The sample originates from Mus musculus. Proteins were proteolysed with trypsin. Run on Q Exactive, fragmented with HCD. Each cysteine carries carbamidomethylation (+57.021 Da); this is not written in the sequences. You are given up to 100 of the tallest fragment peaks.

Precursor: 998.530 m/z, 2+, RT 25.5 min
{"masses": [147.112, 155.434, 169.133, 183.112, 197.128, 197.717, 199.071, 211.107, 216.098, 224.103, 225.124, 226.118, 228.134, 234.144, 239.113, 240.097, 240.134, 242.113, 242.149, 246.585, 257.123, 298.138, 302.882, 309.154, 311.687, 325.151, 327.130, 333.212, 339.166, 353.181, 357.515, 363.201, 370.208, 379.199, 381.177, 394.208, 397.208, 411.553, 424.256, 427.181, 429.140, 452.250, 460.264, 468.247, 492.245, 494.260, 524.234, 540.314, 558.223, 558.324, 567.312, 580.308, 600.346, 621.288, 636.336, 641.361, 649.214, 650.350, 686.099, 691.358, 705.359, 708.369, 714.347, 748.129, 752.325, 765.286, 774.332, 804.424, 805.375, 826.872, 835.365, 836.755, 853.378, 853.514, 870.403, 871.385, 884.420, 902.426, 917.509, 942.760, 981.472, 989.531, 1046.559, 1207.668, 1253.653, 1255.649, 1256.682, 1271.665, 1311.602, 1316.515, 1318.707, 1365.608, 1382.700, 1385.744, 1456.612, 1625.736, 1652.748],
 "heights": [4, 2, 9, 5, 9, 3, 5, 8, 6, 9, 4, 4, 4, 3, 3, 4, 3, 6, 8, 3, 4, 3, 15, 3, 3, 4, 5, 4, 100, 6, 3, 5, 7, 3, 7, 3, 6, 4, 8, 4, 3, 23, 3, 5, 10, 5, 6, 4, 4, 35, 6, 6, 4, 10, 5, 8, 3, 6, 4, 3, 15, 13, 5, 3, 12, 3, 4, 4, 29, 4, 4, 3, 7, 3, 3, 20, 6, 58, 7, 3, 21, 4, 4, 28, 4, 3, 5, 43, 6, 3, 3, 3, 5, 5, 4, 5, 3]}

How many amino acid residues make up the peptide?
Length: 19 residues.

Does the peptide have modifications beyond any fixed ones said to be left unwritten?
Yes, oxidation on M13.

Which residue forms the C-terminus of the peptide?
Residue: lysine (K).

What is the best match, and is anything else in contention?
QVQLQQPGAELVM[Oxidation]PGASVK, probability 99%

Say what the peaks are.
{"339.166": "b3-NH3+", "1271.665": "y13+", "558.324": "y6+", "1207.668": "y13-CH4SO+", "452.250": "b4-NH3+", "705.359": "y7+", "708.369": "b6-NH3+", "641.361": "y7-CH4SO+", "211.107": "b2-NH3+", "917.509": "y9+", "370.208": "internal-QLQ", "216.098": "internal-GAS", "580.308": "b5-NH3+", "567.312": "internal-PGAELV", "468.247": "internal-PGAEL", "1382.700": "y14-NH3+", "636.336": "y13++", "804.424": "y8+", "147.112": "y1+", "226.118": "internal-PGA", "1253.653": "y13-H2O+", "540.314": "y6-H2O+", "1046.559": "y10+", "228.134": "b2+", "333.212": "y3+", "989.531": "precursor-H2O++", "853.514": "y9-CH4SO+", "691.358": "y14-H2O++"}

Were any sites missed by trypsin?
There are none.

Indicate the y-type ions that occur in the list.
y1, y3, y6, y7, y8, y9, y10 and y13.